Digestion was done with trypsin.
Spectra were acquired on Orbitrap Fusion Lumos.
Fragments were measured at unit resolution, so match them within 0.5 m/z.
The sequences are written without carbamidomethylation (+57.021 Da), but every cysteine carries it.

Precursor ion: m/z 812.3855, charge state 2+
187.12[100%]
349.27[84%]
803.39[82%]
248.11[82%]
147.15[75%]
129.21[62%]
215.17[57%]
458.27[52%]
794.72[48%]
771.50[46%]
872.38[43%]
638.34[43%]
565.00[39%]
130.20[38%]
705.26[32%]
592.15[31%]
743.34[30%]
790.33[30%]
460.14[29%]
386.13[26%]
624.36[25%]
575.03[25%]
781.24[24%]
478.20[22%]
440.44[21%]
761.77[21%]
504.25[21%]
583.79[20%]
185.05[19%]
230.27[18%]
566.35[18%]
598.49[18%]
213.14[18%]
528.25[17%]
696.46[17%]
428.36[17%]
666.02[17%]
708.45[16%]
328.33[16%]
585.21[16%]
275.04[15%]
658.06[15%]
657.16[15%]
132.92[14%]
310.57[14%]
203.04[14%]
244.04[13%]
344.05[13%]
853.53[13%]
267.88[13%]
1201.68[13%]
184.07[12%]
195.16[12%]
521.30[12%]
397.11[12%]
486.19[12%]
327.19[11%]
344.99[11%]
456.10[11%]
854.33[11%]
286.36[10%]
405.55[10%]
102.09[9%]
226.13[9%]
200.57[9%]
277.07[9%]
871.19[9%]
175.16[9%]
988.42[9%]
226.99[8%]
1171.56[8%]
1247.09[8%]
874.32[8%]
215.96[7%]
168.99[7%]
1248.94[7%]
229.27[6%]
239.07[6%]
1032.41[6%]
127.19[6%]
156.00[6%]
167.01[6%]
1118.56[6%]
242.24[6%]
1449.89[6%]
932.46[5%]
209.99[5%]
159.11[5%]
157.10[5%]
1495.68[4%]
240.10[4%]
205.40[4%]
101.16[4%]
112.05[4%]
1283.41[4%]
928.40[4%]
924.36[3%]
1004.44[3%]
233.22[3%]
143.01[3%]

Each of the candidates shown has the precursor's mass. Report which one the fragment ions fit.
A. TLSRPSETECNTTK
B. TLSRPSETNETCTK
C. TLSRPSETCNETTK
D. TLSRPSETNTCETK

The answer is C, TLSRPSETCNETTK. Compare the matched b and y ions: 13 for A, 12 for B, 16 for C and 14 for D.

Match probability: 99%
Fragment ions:
m/z 129.21: y1-H2O
m/z 147.15: y1
m/z 187.12: a2
m/z 215.17: b2
m/z 248.11: y2
m/z 349.27: y3
m/z 440.44: b4-H2O
m/z 458.27: b4
m/z 478.20: y4
m/z 583.79: y10++
m/z 592.15: y5
m/z 624.36: b6-H2O
m/z 638.34: b11++
m/z 705.26: y12++
m/z 761.77: y13++
m/z 771.50: b7
m/z 803.39: p-H2O++
m/z 853.53: y7
m/z 872.38: b8
m/z 1004.44: a9
m/z 1032.41: b9
m/z 1118.56: a10